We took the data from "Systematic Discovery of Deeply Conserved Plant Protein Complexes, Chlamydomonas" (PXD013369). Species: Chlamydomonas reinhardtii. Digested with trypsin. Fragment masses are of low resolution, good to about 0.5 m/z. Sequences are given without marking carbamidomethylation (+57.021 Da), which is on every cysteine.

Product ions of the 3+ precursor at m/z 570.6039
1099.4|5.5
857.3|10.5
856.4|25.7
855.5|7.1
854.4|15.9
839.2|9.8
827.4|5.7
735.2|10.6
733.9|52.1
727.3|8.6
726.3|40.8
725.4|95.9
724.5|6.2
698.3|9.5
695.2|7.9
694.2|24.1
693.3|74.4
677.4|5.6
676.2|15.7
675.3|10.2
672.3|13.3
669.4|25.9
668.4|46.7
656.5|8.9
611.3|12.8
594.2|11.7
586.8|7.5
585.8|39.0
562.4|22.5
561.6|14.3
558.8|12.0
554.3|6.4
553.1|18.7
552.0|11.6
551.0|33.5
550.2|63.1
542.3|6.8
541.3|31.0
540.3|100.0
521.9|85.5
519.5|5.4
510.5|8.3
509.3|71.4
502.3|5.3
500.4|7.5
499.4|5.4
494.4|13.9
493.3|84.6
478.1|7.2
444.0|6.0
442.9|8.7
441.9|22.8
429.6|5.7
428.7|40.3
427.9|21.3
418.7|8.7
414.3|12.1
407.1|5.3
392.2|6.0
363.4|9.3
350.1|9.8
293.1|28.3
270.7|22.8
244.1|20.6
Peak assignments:
m/z 244.1: y2
m/z 270.7: y6++
m/z 363.4: y9++
m/z 418.7: y10-H2O++
m/z 427.9: y10++
m/z 493.3: b8++
m/z 500.4: y11-H2O++
m/z 509.3: y11++
m/z 521.9: b9++
m/z 540.3: y6
m/z 541.3: y6 isotope
m/z 550.2: b10++
m/z 558.8: y12++
m/z 585.8: b11++
m/z 594.2: b5
m/z 611.3: y7
m/z 668.4: y8
m/z 669.4: y8 isotope
m/z 675.3: b6-H2O
m/z 676.2: b6-NH3
m/z 677.4: b6-NH3 isotope
m/z 693.3: b6
m/z 694.2: b6 isotope
m/z 698.3: b14++
m/z 725.4: y9
m/z 726.3: y9 isotope
m/z 733.9: b15++
m/z 839.2: b7-NH3
m/z 854.4: y10
m/z 855.5: y10 isotope
m/z 856.4: b7
m/z 857.3: b7 isotope
m/z 1099.4: b10
Potential peptides:
1. CANTFVYEGGAPAGAPK (firm, 99%)
Modified residues: only the fixed ones; Theoretical neutral mass: 1708.7879 Da; Intensity explained: 74%; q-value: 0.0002; Protein: Uncharacterized protein (CHLRE_06g273600v5, A8HVK4); Residues: 140-156; Species: Chlamydomonas reinhardtii; Neutral mass: 1708.790 Da; Stretches of unproven order: C1-F5, P12-G14, P16-K17